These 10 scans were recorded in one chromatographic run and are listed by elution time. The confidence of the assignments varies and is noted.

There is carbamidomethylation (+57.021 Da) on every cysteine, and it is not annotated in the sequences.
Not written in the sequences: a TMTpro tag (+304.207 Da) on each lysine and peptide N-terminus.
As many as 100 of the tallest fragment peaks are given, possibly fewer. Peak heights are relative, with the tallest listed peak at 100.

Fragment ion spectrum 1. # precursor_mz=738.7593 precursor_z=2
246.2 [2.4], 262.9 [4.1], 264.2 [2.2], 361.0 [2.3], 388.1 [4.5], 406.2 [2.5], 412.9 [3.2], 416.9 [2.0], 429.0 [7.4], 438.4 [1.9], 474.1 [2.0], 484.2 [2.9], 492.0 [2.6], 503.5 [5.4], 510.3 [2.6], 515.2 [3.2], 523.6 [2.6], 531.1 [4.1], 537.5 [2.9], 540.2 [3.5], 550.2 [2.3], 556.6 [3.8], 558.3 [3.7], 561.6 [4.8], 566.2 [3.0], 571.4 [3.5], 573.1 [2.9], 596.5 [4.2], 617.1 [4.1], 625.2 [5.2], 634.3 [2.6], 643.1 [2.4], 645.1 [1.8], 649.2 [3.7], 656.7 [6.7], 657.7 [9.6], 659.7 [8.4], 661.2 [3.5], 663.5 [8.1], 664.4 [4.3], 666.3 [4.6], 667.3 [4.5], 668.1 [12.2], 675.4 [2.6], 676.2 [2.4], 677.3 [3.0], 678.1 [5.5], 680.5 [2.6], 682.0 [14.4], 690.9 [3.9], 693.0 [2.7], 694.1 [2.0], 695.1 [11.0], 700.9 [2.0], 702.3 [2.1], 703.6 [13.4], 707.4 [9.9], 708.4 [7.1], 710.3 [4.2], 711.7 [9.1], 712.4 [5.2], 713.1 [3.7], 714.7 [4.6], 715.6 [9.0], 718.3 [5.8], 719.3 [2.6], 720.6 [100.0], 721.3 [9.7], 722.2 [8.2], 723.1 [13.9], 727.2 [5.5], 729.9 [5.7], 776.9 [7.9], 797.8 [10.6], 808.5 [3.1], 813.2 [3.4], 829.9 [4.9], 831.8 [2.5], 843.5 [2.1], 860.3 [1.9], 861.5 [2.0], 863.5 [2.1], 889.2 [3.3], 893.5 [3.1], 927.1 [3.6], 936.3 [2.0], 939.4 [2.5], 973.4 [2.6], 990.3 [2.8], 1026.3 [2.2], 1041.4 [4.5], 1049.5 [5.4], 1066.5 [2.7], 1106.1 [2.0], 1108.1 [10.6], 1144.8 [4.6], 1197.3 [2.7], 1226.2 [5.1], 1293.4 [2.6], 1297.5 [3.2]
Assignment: none found

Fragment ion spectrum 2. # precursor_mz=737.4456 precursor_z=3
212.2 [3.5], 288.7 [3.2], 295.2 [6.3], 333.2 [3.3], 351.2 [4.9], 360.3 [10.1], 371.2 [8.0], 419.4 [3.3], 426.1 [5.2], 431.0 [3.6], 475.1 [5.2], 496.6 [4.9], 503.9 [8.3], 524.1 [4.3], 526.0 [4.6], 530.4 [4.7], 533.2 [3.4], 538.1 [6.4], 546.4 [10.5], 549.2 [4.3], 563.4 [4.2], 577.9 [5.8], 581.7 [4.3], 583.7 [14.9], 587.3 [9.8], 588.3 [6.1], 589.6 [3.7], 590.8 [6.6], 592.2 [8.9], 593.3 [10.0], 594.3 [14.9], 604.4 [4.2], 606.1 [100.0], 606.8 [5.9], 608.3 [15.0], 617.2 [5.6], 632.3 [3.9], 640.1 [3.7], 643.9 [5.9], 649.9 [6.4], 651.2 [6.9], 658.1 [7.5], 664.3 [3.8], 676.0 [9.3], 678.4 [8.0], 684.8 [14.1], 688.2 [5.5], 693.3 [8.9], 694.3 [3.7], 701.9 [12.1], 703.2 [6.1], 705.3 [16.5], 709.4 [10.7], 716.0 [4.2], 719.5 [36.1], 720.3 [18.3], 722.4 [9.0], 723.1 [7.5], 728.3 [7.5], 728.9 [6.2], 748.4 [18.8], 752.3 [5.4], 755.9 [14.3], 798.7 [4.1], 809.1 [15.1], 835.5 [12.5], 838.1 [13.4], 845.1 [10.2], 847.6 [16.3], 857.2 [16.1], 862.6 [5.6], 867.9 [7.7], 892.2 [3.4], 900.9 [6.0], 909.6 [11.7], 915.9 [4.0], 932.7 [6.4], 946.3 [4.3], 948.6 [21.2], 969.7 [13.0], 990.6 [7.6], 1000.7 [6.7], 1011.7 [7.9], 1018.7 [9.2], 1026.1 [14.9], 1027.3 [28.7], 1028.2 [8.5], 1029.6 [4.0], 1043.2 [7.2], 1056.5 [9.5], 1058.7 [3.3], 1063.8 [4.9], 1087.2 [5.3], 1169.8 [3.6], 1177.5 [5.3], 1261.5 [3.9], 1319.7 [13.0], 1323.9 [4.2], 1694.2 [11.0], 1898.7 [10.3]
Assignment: no reliable match

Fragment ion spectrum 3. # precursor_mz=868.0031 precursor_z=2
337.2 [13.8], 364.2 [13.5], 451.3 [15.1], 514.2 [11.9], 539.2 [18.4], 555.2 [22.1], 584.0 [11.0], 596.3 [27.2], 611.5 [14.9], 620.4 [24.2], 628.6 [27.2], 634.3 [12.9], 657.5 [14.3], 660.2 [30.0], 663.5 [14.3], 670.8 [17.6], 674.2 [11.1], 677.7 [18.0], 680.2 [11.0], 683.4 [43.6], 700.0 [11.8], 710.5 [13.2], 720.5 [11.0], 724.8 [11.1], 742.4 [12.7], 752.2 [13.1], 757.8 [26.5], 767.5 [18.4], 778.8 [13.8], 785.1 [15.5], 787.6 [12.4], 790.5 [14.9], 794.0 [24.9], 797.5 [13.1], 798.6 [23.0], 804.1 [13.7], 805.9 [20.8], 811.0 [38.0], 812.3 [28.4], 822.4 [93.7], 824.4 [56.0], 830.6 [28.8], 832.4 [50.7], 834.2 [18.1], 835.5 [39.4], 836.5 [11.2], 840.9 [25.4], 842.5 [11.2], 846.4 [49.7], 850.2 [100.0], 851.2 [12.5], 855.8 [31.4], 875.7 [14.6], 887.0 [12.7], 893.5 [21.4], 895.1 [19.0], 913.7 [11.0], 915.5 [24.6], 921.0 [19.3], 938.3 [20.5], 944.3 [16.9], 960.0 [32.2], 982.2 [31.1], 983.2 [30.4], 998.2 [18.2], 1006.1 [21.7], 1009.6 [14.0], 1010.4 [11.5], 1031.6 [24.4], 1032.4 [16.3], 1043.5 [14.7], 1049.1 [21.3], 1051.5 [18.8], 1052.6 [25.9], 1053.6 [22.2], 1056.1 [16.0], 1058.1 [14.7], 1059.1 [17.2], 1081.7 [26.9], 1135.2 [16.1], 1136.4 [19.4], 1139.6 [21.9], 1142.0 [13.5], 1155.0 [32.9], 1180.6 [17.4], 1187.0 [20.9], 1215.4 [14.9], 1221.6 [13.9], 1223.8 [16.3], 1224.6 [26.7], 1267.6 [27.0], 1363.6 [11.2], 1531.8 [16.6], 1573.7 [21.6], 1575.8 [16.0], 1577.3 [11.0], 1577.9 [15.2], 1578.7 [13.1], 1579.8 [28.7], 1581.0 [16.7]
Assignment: YSVGLLDMTK [0.90]
Theoretical neutral mass: 1733.9883 Da
Bond coverage: 7 of 9
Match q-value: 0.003
Explained peaks:
* 451.3 = y1
* 683.4 = y3
* 798.6 = y4
* 1081.7 = y7
* 1180.6 = y8
* 1267.6 = y9
* 555.2 = b2
* 824.4 = b5
* 1052.6 = b7
* 893.5 = y5-H2O

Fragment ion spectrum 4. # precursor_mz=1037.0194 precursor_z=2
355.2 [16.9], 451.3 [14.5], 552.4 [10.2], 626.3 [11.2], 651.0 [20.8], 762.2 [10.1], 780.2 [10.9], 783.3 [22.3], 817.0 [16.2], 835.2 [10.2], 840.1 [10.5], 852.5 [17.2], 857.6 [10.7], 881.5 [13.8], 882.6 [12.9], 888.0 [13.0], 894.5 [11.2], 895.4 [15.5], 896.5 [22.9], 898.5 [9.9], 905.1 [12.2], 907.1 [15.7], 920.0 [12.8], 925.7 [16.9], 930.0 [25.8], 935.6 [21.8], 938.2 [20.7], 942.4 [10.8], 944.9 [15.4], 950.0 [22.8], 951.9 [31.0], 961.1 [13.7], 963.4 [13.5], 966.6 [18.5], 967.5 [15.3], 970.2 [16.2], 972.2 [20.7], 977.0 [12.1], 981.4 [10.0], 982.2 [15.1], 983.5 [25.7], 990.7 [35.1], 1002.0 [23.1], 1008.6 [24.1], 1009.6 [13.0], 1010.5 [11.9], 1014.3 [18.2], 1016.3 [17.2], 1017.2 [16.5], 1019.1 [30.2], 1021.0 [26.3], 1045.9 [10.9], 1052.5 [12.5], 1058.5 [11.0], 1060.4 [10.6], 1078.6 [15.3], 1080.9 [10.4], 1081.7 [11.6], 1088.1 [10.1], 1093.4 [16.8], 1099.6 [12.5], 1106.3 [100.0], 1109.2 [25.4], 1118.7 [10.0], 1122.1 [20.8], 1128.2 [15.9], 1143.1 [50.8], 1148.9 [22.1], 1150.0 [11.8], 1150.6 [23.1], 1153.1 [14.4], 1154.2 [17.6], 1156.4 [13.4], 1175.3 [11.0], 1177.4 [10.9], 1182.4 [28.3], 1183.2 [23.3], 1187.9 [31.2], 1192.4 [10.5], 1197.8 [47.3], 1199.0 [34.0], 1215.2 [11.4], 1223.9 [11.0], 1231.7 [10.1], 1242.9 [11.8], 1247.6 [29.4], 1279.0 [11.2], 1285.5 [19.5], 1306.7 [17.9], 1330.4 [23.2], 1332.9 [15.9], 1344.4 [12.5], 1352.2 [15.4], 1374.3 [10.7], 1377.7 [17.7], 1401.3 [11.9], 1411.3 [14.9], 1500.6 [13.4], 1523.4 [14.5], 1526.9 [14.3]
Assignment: unknown

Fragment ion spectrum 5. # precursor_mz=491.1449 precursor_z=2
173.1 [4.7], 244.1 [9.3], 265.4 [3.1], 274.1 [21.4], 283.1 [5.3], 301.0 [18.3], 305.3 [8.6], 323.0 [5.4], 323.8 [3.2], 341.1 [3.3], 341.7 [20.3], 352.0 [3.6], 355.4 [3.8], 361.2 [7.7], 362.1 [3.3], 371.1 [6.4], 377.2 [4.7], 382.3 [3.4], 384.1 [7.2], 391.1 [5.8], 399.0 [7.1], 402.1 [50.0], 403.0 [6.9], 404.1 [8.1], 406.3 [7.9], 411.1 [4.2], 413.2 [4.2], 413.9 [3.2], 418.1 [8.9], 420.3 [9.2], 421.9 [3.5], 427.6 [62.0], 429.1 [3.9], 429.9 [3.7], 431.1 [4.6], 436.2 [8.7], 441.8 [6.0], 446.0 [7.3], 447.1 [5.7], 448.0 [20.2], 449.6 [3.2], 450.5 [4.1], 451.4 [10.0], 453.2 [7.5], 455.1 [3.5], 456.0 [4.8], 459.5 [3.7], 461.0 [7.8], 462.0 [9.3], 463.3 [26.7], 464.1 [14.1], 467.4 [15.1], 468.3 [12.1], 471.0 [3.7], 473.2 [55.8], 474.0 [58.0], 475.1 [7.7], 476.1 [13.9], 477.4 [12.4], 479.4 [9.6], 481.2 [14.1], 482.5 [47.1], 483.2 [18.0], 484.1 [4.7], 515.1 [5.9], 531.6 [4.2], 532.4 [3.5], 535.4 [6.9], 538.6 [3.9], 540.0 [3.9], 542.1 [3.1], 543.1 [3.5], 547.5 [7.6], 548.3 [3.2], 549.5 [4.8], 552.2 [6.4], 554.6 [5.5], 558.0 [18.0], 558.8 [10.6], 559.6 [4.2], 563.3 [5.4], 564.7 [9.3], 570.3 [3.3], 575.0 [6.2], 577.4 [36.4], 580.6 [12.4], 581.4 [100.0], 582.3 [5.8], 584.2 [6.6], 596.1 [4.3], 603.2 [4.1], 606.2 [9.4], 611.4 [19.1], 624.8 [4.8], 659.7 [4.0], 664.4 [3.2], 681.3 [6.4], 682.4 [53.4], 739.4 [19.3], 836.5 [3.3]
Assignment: unassigned

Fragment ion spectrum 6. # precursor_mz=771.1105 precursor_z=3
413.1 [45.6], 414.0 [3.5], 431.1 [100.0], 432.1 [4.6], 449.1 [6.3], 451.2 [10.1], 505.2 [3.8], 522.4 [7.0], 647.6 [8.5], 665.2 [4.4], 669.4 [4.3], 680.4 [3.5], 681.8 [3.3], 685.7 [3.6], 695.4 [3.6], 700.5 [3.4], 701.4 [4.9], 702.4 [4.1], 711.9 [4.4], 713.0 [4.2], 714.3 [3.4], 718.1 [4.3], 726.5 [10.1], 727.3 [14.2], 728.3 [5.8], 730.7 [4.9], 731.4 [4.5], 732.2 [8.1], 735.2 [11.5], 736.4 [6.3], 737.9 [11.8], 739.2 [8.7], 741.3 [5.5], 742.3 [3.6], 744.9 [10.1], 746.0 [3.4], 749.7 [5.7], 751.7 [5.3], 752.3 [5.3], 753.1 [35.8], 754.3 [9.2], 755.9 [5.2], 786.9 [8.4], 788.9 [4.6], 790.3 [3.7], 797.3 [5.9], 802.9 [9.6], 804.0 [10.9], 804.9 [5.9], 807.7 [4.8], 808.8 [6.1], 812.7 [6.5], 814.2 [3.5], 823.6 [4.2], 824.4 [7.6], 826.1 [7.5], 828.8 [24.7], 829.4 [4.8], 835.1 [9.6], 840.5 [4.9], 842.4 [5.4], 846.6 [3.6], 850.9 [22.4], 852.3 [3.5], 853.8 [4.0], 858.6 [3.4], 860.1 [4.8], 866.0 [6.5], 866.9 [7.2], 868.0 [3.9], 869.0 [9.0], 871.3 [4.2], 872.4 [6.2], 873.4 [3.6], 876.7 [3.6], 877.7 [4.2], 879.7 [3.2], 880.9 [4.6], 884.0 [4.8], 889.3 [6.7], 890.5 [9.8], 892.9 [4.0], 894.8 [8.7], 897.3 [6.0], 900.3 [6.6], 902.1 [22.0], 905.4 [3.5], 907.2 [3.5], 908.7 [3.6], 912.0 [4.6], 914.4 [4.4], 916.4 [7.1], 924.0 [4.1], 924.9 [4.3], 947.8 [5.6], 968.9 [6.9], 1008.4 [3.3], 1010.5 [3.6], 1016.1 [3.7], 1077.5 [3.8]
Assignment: no reliable match

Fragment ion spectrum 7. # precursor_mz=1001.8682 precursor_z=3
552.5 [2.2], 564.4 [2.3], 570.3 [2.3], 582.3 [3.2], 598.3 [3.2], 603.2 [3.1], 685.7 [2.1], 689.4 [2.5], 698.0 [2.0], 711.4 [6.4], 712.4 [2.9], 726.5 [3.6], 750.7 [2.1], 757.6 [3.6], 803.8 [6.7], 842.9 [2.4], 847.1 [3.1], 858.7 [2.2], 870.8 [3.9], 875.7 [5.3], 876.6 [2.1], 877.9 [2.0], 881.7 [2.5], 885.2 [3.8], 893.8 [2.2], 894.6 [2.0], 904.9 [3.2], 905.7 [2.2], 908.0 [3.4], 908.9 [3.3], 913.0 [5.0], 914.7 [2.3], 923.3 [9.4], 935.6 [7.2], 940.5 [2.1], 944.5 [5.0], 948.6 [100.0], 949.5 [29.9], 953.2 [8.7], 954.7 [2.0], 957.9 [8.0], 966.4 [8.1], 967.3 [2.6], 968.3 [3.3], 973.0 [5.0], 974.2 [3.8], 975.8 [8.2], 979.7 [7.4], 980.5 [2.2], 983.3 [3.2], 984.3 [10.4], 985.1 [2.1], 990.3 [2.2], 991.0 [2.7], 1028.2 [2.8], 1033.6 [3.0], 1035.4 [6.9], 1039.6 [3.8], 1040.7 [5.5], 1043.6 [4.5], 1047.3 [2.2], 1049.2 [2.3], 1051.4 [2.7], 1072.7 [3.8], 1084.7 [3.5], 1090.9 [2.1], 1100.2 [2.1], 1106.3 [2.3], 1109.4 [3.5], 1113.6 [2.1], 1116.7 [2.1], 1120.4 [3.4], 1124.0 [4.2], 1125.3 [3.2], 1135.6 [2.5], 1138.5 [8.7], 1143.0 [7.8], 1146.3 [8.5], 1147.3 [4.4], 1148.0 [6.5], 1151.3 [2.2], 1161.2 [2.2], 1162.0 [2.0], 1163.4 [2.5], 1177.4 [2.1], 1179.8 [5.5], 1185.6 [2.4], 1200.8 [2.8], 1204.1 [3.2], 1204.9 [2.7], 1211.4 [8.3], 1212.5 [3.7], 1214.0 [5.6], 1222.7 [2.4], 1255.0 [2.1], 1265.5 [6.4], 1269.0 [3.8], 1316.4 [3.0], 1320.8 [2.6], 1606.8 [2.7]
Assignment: SMVILTSSVTAGTAEEFTYIM(+15.99)K [0.90]
Theoretical neutral mass: 3002.5841 Da
Bond coverage: 4 of 21
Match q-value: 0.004
Explained peaks:
* 598.3 = y2
* 711.4 = y3
* 984.3 = y15(2+)
* 1222.7 = b9
* 975.8 = y5 or y15-H2O(2+)
* 1138.5 = b19-H2O(2+) or b19-NH3(2+)
* 712.4 = y3 isotope

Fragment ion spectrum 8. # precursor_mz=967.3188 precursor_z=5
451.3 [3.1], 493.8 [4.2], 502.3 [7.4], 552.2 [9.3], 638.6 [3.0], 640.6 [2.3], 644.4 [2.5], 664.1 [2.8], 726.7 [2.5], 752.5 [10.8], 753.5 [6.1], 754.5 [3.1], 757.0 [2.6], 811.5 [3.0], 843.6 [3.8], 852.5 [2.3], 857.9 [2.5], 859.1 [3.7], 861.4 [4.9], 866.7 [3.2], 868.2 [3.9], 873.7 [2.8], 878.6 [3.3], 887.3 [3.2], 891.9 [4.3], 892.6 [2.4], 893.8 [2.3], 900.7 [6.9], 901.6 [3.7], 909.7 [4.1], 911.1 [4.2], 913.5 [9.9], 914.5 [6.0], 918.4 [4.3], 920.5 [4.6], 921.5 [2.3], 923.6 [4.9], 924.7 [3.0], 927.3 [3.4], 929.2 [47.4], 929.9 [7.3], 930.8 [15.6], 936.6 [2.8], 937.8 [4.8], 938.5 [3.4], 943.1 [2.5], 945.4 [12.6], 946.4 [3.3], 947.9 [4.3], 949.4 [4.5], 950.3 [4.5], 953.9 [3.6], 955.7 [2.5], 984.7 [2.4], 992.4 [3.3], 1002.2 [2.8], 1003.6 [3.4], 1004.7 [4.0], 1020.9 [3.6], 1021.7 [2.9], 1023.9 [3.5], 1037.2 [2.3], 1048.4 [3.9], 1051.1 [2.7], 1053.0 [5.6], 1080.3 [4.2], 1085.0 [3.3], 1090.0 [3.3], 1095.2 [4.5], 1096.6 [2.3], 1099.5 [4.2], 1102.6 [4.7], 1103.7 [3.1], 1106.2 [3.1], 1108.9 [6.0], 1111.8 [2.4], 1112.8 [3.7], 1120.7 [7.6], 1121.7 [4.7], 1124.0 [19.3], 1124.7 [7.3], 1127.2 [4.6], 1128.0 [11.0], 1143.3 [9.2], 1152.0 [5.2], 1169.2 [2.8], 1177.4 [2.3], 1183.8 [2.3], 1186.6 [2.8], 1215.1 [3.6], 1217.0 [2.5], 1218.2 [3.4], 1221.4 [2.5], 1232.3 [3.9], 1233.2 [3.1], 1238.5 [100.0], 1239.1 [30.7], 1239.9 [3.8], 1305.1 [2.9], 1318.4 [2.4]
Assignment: unassigned

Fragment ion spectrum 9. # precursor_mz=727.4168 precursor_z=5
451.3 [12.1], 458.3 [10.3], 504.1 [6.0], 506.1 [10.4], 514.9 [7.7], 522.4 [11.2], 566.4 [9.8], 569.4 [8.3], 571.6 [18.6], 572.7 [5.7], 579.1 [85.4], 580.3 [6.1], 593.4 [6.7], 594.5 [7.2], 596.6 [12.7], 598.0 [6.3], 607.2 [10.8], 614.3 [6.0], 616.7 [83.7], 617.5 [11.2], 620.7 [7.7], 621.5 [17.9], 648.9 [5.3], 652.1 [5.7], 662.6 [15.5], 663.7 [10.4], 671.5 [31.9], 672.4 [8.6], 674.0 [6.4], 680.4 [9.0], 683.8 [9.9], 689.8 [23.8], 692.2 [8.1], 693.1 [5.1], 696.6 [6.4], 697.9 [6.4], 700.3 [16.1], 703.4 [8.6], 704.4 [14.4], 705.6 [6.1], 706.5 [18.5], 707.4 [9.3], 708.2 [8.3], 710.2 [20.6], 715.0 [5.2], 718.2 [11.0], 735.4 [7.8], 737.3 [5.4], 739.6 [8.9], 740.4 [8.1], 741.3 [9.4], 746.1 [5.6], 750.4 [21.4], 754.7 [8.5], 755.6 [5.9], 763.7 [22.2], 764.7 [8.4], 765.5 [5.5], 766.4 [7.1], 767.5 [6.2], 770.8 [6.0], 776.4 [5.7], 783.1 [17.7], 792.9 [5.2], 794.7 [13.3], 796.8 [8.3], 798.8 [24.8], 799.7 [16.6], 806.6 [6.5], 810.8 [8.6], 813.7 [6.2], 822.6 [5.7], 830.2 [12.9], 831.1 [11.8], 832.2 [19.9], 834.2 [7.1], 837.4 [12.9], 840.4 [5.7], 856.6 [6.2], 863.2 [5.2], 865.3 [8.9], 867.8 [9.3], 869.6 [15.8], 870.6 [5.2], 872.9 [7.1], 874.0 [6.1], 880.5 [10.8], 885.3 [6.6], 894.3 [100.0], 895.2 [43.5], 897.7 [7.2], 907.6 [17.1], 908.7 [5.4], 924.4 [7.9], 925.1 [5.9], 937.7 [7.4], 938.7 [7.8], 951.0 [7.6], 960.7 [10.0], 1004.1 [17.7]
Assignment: LLSHCLLVTLAAHLPAEFTPAVHASLDK [0.99]
Theoretical neutral mass: 3632.0409 Da
Bond coverage: 9 of 27
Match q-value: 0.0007
Explained peaks:
* 451.3 = y1
* 566.4 = y2
* 766.4 = y4
* 837.4 = y5
* 894.3 = y14(2+)
* 458.3 = b5(2+)
* 571.6 = b7(2+)
* 671.5 = b9(2+)
* 763.7 = b11(2+)
* 616.7 = b14(3+)

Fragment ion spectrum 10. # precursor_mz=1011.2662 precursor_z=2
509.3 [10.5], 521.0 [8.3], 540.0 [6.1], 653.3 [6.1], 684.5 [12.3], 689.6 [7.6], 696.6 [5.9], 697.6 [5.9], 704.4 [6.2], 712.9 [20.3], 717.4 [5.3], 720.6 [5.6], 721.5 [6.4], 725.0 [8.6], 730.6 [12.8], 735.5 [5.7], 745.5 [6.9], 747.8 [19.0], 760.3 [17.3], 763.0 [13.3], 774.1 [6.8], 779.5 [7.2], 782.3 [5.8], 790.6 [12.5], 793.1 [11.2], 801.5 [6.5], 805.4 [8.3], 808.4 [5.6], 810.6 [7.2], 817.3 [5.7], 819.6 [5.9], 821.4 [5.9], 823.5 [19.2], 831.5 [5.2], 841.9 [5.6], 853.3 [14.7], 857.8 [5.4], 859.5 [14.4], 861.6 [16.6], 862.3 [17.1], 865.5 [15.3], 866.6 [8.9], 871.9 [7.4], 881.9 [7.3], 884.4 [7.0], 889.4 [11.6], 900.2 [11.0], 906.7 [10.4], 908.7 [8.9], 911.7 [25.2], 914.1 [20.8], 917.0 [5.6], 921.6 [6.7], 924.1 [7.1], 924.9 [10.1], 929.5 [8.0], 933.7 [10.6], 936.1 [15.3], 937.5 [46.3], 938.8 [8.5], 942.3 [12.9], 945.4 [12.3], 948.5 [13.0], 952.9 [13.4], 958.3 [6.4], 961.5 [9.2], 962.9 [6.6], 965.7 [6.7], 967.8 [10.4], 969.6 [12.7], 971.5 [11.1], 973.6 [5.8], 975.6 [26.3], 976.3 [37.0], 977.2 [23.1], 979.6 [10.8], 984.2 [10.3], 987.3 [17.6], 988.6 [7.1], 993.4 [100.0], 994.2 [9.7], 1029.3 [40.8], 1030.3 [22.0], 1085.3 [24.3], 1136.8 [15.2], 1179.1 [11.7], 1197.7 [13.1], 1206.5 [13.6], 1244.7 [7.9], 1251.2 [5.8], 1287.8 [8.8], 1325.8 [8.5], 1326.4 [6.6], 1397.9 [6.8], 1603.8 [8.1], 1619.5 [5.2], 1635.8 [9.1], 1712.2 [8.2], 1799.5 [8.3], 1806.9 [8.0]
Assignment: no peptide assigned

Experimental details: Taxon: Homo sapiens. Retina punches were lysed in SDS/TEAB by bead beating and sonication, then S-Trap trypsin digested and TMTpro 16-plex labelled. The mixture was split into 20 online high-pH fractions, then run on low-pH 140-min RP LC on an Orbitrap Eclipse with SPS-MS3. Recorded for this sample: material: retina (macular punch inferior to fovea); mixed in multiplex: post-mortem interval 12 h and 18 h, 7 donors; fraction: high pH fraction 90% acetonitrile. Protease for the digest: trypsin. Which instrument and fragmentation? Orbitrap Eclipse and CID. MS2 resolution: low (0.5 m/z tolerance).